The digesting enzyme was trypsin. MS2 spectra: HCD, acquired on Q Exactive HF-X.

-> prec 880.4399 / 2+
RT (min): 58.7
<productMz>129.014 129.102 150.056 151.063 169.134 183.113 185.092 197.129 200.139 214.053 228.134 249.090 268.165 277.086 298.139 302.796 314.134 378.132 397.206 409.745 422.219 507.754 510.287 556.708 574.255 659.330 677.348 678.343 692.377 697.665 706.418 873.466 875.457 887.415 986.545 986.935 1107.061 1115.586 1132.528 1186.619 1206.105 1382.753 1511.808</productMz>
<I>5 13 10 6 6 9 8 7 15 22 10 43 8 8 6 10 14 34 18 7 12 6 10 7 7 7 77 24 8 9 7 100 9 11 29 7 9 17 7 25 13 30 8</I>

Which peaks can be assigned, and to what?
422.219 is y(4); 677.348 is y(7) +PSA; 873.466 is y(9) +PV; 986.545 is y(10) +L; 1115.586 is y(11) +E; 1186.619 is y(12) +A; 1382.753 is y(14) +PV; 1511.808 is y(15) +E; 249.090 is b(2) +TM(ox); 378.132 is b(3) +E; 574.255 is b(5) +PV; 887.415 is b(8) +AEL; 129.102 is y(1)-H2O; 659.330 is y(7)-H2O; 185.092 is b(2)-CH4SO; 314.134 is b(3)-CH4SO; 169.134 is internal PV-CO; 197.129 is internal PV; 268.165 is internal PVA; 277.086 is internal M(ox)E; 397.206 is internal EPVA; 510.287 is internal PVAEL

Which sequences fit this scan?
TM(ox)EPVAELPVPSATSSK
Estimated probability: 0.99
Lower-ranked matches: nothing close

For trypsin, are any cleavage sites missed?
No missed cleavages.

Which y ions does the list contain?
y4, y7, y9, y10, y11, y12, y14 and y15.

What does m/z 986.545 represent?
m/z 986.545, ion y(10), the last 10 residues (LPVPSATSSK), charge 1+.